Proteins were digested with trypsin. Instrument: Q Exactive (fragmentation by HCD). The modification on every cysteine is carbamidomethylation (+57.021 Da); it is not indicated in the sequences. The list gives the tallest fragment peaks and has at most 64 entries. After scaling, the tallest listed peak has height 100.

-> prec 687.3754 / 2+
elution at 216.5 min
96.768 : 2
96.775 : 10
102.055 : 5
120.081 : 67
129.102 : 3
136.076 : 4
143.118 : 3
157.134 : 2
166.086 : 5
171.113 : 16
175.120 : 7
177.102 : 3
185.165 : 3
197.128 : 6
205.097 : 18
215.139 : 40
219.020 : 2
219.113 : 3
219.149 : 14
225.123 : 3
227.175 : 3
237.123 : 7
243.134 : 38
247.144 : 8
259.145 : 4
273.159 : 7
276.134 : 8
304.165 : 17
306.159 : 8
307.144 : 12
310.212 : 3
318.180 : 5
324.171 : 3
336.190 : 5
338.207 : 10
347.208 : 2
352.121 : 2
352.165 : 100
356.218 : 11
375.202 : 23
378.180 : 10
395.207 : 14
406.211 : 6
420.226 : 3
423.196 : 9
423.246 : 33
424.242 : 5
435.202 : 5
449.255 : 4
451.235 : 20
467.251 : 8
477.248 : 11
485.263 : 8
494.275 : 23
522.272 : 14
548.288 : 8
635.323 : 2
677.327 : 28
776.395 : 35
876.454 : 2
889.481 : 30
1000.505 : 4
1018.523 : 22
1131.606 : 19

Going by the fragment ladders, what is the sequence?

The precursor at m/z 687.3754 with charge 2+ has a neutral mass of 1372.736 Da.

y series, C-terminal end first, starting from the mass of water plus a proton (19.018):
y1 175.120: +156.102 = R
y2 306.159: +131.039 = M
y3 435.202: +129.043 = E
y4 548.288: +113.086 = L/I
y5 677.327: +129.039 = E
y6 776.395: +99.068 = V
y7 889.481: +113.086 = L/I
y8 1018.523: +129.042 = E
y9 1131.606: +113.083 = L/I
Taking the last y ion from MH+ leaves 242.14 = a gap that may be E + L/I, or K + N (this step gives no order)

b ions, from the N-terminus, starting at a proton (1.007):
b2 243.134: +242.127 = a gap that may be E + L/I, or K + N (this step gives no order)
b3 356.218: +113.084 = L/I
b4 485.263: +129.045 = E

These steps get as far as <242.127>LELVELEMR, leaving the gaps open. Read L as L or I.

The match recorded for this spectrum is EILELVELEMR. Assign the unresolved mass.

- EI: calculated 242.127, observed 242.127
Peptide mass: 1372.727 Da (calculated).

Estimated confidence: 99%
Ion assignments:
a1	102.055
y1	175.120
a2	215.139
b2-18	225.123
b2	243.134
y2	306.159
b3-18	338.207
b3	356.218
y3	435.202
b4-18	467.251
b4	485.263
y4	548.288
y5	677.327
y6	776.395
y7	889.481
y8-18	1000.505
y8	1018.523
y9	1131.606